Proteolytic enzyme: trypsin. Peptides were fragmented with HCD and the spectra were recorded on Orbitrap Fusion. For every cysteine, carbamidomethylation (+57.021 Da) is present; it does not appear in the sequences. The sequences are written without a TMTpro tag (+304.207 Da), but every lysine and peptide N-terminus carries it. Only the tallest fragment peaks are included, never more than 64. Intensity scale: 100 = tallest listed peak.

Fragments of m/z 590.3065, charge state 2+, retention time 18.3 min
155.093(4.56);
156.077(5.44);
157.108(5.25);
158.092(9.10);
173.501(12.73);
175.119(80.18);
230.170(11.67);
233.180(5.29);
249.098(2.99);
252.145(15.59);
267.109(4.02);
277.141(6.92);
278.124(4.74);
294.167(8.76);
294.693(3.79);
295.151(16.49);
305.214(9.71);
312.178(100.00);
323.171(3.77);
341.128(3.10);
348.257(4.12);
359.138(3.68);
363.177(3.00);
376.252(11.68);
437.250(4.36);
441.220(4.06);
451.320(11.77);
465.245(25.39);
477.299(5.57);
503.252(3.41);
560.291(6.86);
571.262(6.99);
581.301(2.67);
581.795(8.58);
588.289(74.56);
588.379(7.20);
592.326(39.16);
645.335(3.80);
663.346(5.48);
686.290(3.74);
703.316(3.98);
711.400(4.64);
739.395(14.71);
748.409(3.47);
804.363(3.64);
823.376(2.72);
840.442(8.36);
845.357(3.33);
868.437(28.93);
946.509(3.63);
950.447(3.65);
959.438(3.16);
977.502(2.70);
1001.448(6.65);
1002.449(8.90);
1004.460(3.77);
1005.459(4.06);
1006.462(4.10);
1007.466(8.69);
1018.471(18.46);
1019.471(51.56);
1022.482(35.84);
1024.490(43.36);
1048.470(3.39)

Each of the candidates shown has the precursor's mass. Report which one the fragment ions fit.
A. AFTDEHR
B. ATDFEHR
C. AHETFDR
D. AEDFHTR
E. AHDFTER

Chosen: B (ATDFEHR). Matches among the b and y ions: 8 for A, 12 for B, 4 for C, 5 for D and 4 for E.

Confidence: confident, 99%
Identified fragments: 312.178 is y2, 175.119 is y1, 588.289 is y4, 592.326 is b3, 868.437 is b5, 295.151 is y2-NH3, 739.395 is b4, 376.252 is b1, 305.214 is intact tag, 158.092 is y1-NH3, 294.167 is y2-H2O, 581.795 is p-NH3 2+, 840.442 is a5, 571.262 is y4-NH3, 477.299 is b2, 157.108 is y1-H2O, 711.400 is a4, 348.257 is a1, 441.220 is y3, 267.109 is EH internal, 703.316 is y5, 686.290 is y5-NH3, 804.363 is y6, 503.252 is b6 2+, 249.098 is EH-H2O internal, 581.301 is p-H2O 2+
Likely interfering peptide: CPTCPTCHK, 3+, precursor 590.30. Ions: 451.320 is y1, 588.379 is y2, 663.346 is b3, 748.409 is y3, 823.376 is b4, 946.509 is y5